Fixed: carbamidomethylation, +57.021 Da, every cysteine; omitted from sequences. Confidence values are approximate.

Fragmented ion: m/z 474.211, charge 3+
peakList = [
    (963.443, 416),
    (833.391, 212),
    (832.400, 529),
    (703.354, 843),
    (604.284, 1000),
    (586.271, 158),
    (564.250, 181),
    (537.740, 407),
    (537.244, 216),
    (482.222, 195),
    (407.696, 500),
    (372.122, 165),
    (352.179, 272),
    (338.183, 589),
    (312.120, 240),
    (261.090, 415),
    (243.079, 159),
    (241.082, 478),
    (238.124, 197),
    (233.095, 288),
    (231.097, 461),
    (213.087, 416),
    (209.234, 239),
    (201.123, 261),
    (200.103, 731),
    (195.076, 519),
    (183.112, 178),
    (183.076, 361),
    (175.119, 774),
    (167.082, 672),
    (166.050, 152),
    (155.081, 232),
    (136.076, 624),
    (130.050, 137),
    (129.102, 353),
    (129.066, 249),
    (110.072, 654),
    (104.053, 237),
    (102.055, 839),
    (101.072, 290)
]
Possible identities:
- EEAQMEVEHYR (99%)
Elemental formula: C59H89N17O22S | Theoretical neutral mass: 1419.6089 Da | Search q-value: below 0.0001
Assignments: 101.072 = imm. Q, 102.055 = a1, 104.053 = imm. M, 110.072 = imm. H, 136.076 = imm. Y, 175.119 = y1, 200.103 = internal AQ, 231.097 = a2, 233.095 = internal ME-CO, 238.124 = y3++, 241.082 = b2-H2O, 243.079 = internal ME-H2O, 261.090 = internal ME, 312.120 = b3-H2O, 338.183 = y2, 352.179 = y5++, 407.696 = y6-H2O++, 482.222 = y7++, 537.244 = y8-H2O++, 537.740 = y8-NH3++, 586.271 = y4-H2O, 604.284 = y4, 703.354 = y5, 832.400 = y6, 963.443 = y7

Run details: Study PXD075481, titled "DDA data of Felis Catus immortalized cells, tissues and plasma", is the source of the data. Species of origin: Felis catus. Digested with trypsin. For these measurements the instrument was Q Exactive HF and fragmentation was done by HCD.